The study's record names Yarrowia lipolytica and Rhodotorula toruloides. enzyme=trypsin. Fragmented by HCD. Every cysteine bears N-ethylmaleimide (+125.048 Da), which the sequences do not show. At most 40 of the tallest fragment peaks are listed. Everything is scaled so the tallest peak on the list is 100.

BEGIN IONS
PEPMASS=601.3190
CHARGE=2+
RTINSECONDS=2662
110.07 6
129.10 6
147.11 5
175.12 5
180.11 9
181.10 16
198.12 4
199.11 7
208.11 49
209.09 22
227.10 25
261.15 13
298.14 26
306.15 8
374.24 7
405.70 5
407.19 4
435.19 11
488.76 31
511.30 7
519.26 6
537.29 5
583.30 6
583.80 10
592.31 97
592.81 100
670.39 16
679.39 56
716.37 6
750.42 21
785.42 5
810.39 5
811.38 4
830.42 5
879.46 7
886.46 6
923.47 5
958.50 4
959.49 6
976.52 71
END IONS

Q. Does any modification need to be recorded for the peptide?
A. No modification to report.

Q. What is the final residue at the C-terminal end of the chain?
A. Lysine (K)

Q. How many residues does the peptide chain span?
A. Its length is 11 residues.

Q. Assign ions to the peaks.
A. 592.81 -> precursor-NH3^2, 592.31 -> precursor-H2O^2, 976.52 -> y9, 679.39 -> y6, 208.11 -> b2-H2O, 488.76 -> y9^2, 298.14 -> int. PEA, 227.10 -> int. PE, 209.09 -> b2-NH3, 750.42 -> y7, 261.15 -> y2, 435.19 -> b4-NH3, 306.15 -> b3-NH3, 199.11 -> int. PE-CO, 879.46 -> y8, 374.24 -> y3, 511.30 -> y4, 959.49 -> y9-NH3, 110.07 -> imm. H, 519.26 -> b10-H2O^2, 129.10 -> y1-H2O, 147.11 -> y1, 537.29 -> y10^2, 923.47 -> b9-H2O, 405.70 -> b8-H2O^2, 810.39 -> b8-H2O, 811.38 -> b8-NH3, 198.12 -> a2, 958.50 -> y9-H2O

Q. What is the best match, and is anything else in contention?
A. QPPEAPAHLNK (confidence 99%)